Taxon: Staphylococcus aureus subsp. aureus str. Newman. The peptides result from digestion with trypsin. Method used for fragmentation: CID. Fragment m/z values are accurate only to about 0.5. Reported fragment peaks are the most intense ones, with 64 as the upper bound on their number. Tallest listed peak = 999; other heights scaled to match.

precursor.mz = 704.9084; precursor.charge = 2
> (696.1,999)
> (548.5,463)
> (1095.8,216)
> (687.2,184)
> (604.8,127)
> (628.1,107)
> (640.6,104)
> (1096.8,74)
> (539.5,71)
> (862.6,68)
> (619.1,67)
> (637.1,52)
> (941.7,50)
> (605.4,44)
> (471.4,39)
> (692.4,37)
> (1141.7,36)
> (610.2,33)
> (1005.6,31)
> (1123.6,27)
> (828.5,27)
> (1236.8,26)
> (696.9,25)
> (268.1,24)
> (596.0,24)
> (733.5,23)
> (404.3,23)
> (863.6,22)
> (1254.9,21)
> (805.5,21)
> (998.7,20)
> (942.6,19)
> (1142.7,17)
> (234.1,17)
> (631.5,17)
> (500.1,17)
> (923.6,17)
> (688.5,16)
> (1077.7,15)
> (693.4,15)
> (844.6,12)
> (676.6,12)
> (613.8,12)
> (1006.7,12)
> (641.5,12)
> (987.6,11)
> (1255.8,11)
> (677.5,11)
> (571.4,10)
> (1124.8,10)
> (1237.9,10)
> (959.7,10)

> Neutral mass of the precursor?
Applying (m/z − 1.00728) × 2 yields 1407.802 Da.

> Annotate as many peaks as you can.
- 404.3: y3
- 733.5: y6
- 862.6: y7
- 998.7: y8
- 1095.8: y9
- 548.5: y9^2+
- 604.8: y10^2+
- 640.6: y11^2+
- 805.5: b7
- 1005.6: b9
- 1141.7: b10
- 1254.9: b11
- 628.1: b11^2+
- 539.5: y9-18^2+
- 596.0: y10-18^2+
- 987.6: b9-18
- 1123.6: b10-18
- 1236.8: b11-18
- 696.1: parent-18^2+
- 863.6: y7 13C
- 1006.7: b9 13C
- 1096.8: y9 13C
- 1142.7: b10 13C
- 1255.8: b11 13C

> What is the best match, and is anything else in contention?
EALPK[+8.0142]EEAEK[+8.0142]LK[+8.0142]
Assignment confidence: 0.99

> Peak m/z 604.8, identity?
m/z 604.8 is y10^2+: the last 10 residues (LPKEEAEKLK), charge 2+.